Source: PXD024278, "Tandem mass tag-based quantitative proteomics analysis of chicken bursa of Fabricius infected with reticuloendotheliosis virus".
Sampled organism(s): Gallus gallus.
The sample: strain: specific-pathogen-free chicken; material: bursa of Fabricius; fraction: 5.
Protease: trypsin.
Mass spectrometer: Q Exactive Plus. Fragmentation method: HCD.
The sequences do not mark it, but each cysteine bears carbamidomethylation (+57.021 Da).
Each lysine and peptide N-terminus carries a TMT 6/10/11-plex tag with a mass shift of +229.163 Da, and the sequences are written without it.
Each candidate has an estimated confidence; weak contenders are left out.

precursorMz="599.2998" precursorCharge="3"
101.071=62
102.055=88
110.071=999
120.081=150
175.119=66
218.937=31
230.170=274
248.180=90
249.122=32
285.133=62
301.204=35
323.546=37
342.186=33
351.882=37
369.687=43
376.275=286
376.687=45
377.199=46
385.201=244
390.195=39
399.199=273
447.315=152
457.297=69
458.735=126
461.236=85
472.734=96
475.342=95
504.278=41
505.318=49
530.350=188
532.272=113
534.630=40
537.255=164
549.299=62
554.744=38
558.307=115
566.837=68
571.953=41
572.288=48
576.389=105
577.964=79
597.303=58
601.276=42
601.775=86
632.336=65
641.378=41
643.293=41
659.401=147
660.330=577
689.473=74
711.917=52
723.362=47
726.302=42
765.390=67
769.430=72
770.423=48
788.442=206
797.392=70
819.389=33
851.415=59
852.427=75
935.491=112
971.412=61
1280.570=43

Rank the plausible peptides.
ACAQHFEEM[Oxidation]AK
How sure: confident

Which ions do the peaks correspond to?
| m/z | ion |
|---|---|
| 110.071 | imm. H |
| 660.330 | b4 |
| 376.275 | y1 |
| 230.170 | whole tag |
| 399.199 | b5^2 |
| 530.350 | y3-64 |
| 537.255 | b7^2 |
| 447.315 | y2 |
| 120.081 | imm. F |
| 532.272 | b3 |
| 472.734 | b6^2 |
| 102.055 | imm. E |
| 601.775 | b8^2 |
| 461.236 | b2 |
| 577.964 | parent-64^3 |
| 852.427 | y5 |
| 797.392 | b5 |
| 632.336 | a4 |
| 101.071 | imm. Q |
| 285.133 | internal HF |
| 504.278 | a3 |
| 390.195 | b5-18^2 |
| 301.204 | b1 |

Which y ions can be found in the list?
y1, y2 and y5.

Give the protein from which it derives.
Sulfhydryl oxidase (QSOX2, A0A8V1AD29), residues 450 to 460.

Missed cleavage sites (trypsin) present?
No site was missed.

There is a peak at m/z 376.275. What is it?
The signal at m/z 376.275 corresponds to y1, namely the last residue (K), charge 1+.